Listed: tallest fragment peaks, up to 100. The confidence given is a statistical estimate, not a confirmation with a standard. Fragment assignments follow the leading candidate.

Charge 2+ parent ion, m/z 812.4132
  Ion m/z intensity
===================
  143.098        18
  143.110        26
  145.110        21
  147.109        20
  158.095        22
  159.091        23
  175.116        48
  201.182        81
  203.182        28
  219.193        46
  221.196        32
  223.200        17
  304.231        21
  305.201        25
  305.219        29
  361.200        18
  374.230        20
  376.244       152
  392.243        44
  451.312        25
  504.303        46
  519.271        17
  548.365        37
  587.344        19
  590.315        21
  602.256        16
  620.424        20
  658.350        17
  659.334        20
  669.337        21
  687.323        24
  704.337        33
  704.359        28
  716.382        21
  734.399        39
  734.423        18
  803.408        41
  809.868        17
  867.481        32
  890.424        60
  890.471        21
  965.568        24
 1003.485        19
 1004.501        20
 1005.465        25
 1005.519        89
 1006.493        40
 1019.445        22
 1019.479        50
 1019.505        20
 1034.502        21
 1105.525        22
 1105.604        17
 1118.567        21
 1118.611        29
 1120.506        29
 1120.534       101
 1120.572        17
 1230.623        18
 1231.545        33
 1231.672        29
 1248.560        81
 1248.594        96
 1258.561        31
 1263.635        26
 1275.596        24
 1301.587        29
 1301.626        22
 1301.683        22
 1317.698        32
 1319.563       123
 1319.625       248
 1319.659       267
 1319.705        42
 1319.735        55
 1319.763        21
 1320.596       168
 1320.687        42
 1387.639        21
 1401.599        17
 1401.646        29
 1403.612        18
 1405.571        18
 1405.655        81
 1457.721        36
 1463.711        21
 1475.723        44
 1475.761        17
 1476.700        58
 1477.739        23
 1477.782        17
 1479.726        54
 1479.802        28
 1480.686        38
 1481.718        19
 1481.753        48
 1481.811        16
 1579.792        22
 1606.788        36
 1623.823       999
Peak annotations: 175.116 (y1 +R), 361.200 (y2 +W), 519.271 (y4 +GT), 590.315 (y5 +A), 704.337 (y6 +N), 890.424 (y7 +W), 1019.479 (y8 +E), 1120.506 (y9 +T), 1248.560 (y10 +Q), 376.244 (b1 +[iTRAQ8plex]-A), 504.303 (b2 +Q), 734.399 (b4 +TE), 1034.502 (b6 +WN), 1263.635 (b9 +AGT), 158.095 (y1-17), 687.323 (y6-17), 1231.545 (y10-17), 587.344 (b3-18), 716.382 (b4-18), 803.408 (parent-18^2+), 159.091 (imm. W)
Shortlist:
#1 [iTRAQ8plex]-AQTEWNAGTWR, very strong
Modified residues: an iTRAQ 8-plex tag on the N-terminus; Molecular formula: C65[13C]7H106N21[15N]O21; Calculated monoisotopic mass: 1622.8108 Da; Bond coverage: 9 of 10; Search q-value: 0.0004; From protein: Secretory carrier-associated membrane protein (SCAMP4, A0ABI8AS23); Position in protein: 152-162; Taxon: Felis catus; Precursor neutral mass: 1622.812 Da; Stretches of unproven order: G8-T9

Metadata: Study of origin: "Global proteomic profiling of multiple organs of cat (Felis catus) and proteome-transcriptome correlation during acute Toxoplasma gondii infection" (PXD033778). The sample was taken from Felis catus. Experimental condition: time: 7 days post-infection. Digestion: trypsin. Recorded on TripleTOF 5600.